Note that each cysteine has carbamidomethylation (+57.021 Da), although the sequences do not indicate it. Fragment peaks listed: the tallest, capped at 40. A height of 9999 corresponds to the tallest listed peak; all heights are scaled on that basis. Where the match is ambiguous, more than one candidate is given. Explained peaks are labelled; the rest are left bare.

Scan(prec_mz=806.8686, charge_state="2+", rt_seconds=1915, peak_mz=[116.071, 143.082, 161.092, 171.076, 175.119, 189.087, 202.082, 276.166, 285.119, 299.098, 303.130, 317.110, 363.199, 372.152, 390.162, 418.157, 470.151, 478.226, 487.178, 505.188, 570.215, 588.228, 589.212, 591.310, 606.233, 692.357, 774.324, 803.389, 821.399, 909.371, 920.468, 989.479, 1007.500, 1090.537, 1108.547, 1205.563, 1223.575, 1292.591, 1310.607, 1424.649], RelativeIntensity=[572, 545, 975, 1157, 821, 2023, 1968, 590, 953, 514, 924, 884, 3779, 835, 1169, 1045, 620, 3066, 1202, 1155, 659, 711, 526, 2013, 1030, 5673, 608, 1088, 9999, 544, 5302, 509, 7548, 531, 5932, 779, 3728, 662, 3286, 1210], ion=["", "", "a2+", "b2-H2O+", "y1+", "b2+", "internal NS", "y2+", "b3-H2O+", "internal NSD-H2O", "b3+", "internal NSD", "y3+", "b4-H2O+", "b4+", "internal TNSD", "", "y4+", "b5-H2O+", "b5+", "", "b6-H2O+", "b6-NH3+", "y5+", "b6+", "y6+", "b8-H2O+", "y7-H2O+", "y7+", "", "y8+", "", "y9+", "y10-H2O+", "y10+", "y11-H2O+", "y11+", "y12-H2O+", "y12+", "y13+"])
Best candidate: STNSDTSVETLN(deam)STR
Estimated confidence: near certain
Molecular formula: C62H105N19O31
Error: +0.2 ppm
Share of listed intensity explained: 96%
Taxon: Homo sapiens
Precursor neutral mass: 1611.723 Da

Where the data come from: The sample under study is from Homo sapiens. Enzymatic digestion was performed using trypsin. Fragmented by HCD.